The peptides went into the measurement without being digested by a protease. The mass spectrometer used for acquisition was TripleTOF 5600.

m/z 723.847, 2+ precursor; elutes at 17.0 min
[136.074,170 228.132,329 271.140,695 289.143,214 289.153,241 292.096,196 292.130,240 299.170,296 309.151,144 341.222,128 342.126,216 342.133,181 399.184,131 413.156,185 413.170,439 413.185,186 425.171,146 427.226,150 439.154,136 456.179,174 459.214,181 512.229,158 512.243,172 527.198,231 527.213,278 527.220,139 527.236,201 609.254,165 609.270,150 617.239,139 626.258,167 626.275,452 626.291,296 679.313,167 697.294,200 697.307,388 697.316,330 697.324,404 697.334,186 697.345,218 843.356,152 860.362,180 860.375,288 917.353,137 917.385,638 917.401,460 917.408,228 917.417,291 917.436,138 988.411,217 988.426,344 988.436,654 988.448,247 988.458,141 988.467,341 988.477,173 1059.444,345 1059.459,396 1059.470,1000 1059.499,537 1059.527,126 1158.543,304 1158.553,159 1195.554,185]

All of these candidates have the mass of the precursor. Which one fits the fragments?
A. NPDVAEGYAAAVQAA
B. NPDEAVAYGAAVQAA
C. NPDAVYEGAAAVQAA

B, namely NPDEAVAYGAAVQAA.

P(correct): 0.99
Ion assignments:
289.153	y3
456.179	b4
527.213	b5
626.275	b6
697.316	b7
860.375	b8
917.401	b9
988.436	b10
1059.470	b11
1158.543	b12
271.140	y3-H2O
439.154	b4-NH3
609.254	b6-NH3
679.313	b7-H2O
843.356	b8-NH3
292.130	internal-AYG
299.170	internal-AVQ
413.170	internal-PDEA
136.074	imm. Y